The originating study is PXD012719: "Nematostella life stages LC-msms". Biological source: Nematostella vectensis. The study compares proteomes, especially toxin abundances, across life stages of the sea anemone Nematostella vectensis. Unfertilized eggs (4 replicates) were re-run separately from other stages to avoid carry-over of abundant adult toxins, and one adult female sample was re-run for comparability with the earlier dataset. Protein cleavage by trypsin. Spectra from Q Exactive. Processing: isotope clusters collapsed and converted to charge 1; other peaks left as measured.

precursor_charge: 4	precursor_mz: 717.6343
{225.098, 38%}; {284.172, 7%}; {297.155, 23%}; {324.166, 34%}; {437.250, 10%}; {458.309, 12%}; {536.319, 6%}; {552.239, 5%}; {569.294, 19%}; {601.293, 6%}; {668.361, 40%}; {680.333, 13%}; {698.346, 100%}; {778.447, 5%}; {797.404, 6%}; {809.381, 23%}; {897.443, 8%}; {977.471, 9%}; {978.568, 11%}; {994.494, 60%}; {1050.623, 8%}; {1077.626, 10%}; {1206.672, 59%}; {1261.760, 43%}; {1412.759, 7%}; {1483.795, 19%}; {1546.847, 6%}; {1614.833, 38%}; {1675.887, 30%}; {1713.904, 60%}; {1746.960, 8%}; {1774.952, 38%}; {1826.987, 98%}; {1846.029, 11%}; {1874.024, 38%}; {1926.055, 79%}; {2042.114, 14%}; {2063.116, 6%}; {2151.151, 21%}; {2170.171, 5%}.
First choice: KPLPDQVSIVEPKDEVVPAQPTSEHK - confident
Mods: none
Elemental formula: C127H207N33O42
Theoretical neutral mass: 2866.5076 Da
Share of listed intensity explained: 53%
Bonds covered: 13 of 25
Taxon: Nematostella vectensis
Precursor neutral mass: 2866.508 Da
Order not fixed by the main ion series: K1-V7, S8-I9, P12-D14, T22-E24, H25-K26
Fragment annotation:
{225.098, 38%} [unassigned]; {284.172, 7%} [y2]; {297.155, 23%} [int. PAQ]; {324.166, 34%} [unassigned]; {437.250, 10%} [unassigned]; {458.309, 12%} [unassigned]; {536.319, 6%} [unassigned]; {552.239, 5%} [int. PTSEH]; {569.294, 19%} [int. PKDEV]; {601.293, 6%} [y5]; {668.361, 40%} [int. PKDEVV]; {680.333, 13%} [y6-H2O]; {698.346, 100%} [y6]; {778.447, 5%} [b7]; {797.404, 6%} [unassigned]; {809.381, 23%} [y7-NH3]; {897.443, 8%} [y8]; {977.471, 9%} [y9-NH3]; {978.568, 11%} [b9]; {994.494, 60%} [y9]; {1050.623, 8%} [unassigned]; {1077.626, 10%} [b10]; {1206.672, 59%} [b11]; {1261.760, 43%} [unassigned]; {1412.759, 7%} [unassigned]; {1483.795, 19%} [unassigned]; {1546.847, 6%} [b14]; {1614.833, 38%} [unassigned]; {1675.887, 30%} [b15]; {1713.904, 60%} [unassigned]; {1746.960, 8%} [a16]; {1774.952, 38%} [b16]; {1826.987, 98%} [unassigned]; {1846.029, 11%} [a17]; {1874.024, 38%} [b17]; {1926.055, 79%} [unassigned]; {2042.114, 14%} [b19]; {2063.116, 6%} [unassigned]; {2151.151, 21%} [unassigned]; {2170.171, 5%} [b20].